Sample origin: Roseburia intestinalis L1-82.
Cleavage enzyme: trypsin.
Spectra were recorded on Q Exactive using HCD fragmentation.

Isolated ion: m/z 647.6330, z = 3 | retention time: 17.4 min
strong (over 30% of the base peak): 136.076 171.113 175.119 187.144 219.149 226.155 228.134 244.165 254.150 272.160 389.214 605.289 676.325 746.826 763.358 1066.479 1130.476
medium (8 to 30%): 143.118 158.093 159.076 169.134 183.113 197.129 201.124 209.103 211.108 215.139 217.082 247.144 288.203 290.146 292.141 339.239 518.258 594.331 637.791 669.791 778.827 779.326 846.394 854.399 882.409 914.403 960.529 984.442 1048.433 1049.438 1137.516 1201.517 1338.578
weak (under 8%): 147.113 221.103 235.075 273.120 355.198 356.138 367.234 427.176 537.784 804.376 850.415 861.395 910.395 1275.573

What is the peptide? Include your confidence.
LGTLAM[Oxidation]HAGYM[Oxidation]SASEVDR (prob. 0.99)

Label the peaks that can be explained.
175.119 y1; 290.146 y2; 389.214 y3; 518.258 y4; 605.289 y5; 676.325 y6; 763.358 y7; 910.395 y8; 1130.476 y10; 1201.517 y11; 1338.578 y12; 669.791 y12^2; 778.827 y14^2; 914.403 y17^2; 171.113 b2; 272.160 b3; 158.093 y1-NH3; 273.120 y2-NH3; 846.394 y8-CH4SO; 1066.479 y10-CH4SO; 1137.516 y11-CH4SO; 637.791 y12-CH4SO^2; 746.826 y14-CH4SO^2; 882.409 y17-CH4SO^2; 254.150 b3-H2O; 367.234 b4-H2O; 143.118 a2; 244.165 a3; 159.076 int(GT); 187.144 int(TL-CO); 197.129 int(TL-H2O); 209.103 int(HA); 215.139 int(TL); 217.082 int(SE); 235.075 int(M[Oxidation]S); 356.138 int(AM[Oxidation]H); 427.176 int(AM[Oxidation]HA); 136.076 imm Y; 779.326 y14^2 M+1

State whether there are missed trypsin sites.
None present.

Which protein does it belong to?
Chemotaxis phosphatase CheX-like domain-containing protein (RIL182_02084, C7GDG5), residues 34 to 51.

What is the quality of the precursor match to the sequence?
Calculated m/z 647.6329 implies an error of +0.2 ppm.

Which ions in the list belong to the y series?
y1, y2, y3, y4, y5, y6, y7, y8, y10, y11, y12, y14 and y17.